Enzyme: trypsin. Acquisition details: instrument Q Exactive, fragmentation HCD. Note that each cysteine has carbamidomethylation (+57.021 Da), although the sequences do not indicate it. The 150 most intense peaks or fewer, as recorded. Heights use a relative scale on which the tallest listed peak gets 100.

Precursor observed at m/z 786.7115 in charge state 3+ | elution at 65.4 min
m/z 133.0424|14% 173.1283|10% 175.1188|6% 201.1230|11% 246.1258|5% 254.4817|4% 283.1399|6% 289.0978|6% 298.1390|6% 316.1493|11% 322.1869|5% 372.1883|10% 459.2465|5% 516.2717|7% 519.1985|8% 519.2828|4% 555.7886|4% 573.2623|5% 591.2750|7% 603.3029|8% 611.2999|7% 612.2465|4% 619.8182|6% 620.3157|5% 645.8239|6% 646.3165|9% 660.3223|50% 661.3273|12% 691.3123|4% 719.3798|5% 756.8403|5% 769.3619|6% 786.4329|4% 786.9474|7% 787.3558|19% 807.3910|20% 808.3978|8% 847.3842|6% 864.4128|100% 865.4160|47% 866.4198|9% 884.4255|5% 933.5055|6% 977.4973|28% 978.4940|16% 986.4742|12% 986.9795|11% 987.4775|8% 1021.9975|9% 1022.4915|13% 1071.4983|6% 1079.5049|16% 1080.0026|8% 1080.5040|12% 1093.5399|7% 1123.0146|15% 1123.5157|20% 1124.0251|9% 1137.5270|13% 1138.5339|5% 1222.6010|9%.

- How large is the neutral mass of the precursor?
  With 1.00728 as the proton mass, (m/z − 1.00728) × 3 = 2357.113 Da.

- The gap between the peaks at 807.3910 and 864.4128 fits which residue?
  The interval measures 57.0218 and matches glycine (G), residue mass 57.0215.

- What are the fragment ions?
  - 133.04: imm C(cam)
- 173.13: a2
- 175.12: y1
- 201.12: b2
- 289.10: internal CQ
- 298.14: b3-H2O
- 316.15: b3
- 322.19: y2
- 459.25: y3
- 516.27: y4
- 573.26: b6-H2O
- 591.28: b6
- 603.30: y5
- 611.30: b11^2
- 660.32: y6
- 661.33: y6 13C
- 691.31: b12^2
- 719.38: b7
- 807.39: y7
- 808.40: y7 13C
- 847.38: y8-NH3
- 864.41: y8
- 865.42: y8 13C
- 866.42: y8 13C2
- 884.43: y15^2
- 933.51: b9
- 977.50: y9
- 978.49: y9 13C
- 986.47: y17^2
- 986.98: y17^2 13C
- 987.48: y17^2 13C2
- 1022.00: y18^2
- 1022.49: y18^2 13C
- 1079.50: y19^2
- 1080.00: y19^2 13C
- 1080.50: y19^2 13C2
- 1093.54: b10
- 1123.01: y20^2
- 1123.52: y20^2 13C
- 1124.03: y20^2 13C2
- 1137.53: y10
- 1138.53: y10 13C

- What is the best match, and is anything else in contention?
  LSDAGFKLTCQCLGFGSGHFR 0.99

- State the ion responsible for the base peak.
  m/z 864.4128 = y8; the last 8 residues (GFGSGHFR), charge 1+.